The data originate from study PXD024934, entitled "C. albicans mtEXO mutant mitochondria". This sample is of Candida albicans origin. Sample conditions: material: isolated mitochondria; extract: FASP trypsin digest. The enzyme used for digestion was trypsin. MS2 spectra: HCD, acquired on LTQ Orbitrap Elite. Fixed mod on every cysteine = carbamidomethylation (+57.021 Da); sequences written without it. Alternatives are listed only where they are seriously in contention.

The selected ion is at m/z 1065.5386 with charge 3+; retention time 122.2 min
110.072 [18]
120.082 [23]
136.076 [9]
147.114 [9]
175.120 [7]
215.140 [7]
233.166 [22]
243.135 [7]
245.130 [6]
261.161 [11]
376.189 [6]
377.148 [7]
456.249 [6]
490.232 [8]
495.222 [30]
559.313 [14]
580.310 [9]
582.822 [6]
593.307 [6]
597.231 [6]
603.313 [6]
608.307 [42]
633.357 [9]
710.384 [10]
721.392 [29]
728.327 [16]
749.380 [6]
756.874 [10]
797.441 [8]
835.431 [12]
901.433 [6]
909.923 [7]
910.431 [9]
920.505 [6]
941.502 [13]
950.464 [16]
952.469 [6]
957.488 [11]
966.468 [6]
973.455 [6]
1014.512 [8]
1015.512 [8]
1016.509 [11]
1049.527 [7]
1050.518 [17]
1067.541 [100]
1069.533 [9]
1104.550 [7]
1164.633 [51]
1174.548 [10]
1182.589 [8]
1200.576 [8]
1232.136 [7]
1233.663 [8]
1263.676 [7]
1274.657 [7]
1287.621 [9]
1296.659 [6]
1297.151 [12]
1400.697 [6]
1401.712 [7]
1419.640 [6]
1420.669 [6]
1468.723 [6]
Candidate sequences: {"IFDNLEVNIGNHGHEELVPFTSVAQTSVK": "90%"}
Chemical formula: C142H220N38O46; Monoisotopic mass: 3193.6044 Da; Explained intensity: 32%; Backbone bonds with an ion: 12 of 28; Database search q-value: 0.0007; Source protein: Ribosome-recycling factor, mitochondrial (CAALFM_CR03950WA, Q5A6S7); Taxon: Candida albicans; Measured neutral mass: 3193.594 Da; Residues whose order the peaks leave open: I1-F2, N8-E16, P19-F20, T21-V23, A24-V28
Ions assigned: {"y11": 1164.633, "F immonium": 120.082, "a2": 233.166, "H immonium": 110.072, "y24++ iso1": 1297.151, "b2": 261.161, "y1": 147.114, "y6": 633.357, "b16++ iso1": 910.431, "b4": 490.232, "y22++": 1182.589, "y26-NH3++": 1401.712, "b16++": 909.923, "int. FDN": 377.148, "y23++": 1232.136, "b5": 603.313, "b3": 376.189, "b17++": 966.468, "y11++": 582.822, "y9": 920.505, "y24++": 1296.659, "int. NLEV": 456.249}